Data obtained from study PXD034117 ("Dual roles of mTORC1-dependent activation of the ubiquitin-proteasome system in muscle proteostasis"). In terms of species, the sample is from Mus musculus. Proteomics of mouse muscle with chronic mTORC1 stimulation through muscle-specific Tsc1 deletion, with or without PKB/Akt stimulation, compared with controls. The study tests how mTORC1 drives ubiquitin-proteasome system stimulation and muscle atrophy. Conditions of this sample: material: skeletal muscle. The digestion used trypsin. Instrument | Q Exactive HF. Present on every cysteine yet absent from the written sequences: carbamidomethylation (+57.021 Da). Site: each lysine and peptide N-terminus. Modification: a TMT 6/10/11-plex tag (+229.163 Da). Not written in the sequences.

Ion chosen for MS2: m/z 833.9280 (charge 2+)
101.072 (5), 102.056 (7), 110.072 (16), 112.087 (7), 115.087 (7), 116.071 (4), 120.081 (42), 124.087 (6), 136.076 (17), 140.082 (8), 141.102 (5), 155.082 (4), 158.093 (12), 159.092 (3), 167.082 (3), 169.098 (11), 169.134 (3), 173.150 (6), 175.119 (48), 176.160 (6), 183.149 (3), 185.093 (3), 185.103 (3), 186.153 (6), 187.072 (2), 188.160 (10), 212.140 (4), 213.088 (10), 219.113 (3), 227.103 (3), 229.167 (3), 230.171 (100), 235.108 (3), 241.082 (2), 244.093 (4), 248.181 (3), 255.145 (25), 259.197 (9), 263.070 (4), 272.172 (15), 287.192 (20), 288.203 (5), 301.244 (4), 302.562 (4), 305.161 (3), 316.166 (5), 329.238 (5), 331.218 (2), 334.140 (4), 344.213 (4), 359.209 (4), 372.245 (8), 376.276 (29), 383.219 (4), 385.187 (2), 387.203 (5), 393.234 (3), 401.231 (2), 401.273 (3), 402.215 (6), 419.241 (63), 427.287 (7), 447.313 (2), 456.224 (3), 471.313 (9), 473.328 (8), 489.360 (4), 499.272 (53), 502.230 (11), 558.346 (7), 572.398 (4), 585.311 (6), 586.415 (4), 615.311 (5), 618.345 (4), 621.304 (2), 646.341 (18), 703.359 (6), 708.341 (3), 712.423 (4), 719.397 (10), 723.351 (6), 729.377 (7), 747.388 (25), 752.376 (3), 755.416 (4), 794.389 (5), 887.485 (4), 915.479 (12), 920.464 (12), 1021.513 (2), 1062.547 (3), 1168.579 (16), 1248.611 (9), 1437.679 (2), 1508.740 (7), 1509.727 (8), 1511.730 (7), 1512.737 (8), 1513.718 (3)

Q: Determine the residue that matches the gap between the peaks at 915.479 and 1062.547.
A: Difference 147.068, in line with phenylalanine (F) (residue mass 147.068).

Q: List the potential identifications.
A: {"GPDFTPAFADFPR": "99%"}

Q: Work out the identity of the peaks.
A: Imm-R-NH3 112.087; Imm-F 120.081; internal PA-CO 141.102; y1-NH3 158.093; internal PA 169.098; y1 175.119; internal PD-CO 185.093; internal AD 187.072; internal PD 213.088; internal AF 219.113; cleaved tag 230.171; y2-NH3 255.145; a1 259.197; y2 272.172; b1 287.192; internal PAF 316.166; internal FAD 334.140; internal PAFA 387.203; y3-H2O 401.231; y3-NH3 402.215; y3 419.241; b3 499.272; internal PAFAD 502.230; a4 618.345; b4 646.341; a5 719.397; b5-H2O 729.377; b5 747.388; y6 752.376; a7 887.485; b7 915.479; y8 920.464; y9 1021.513; b8 1062.547; y10 1168.579; b10 1248.611

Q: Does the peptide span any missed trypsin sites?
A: It has none.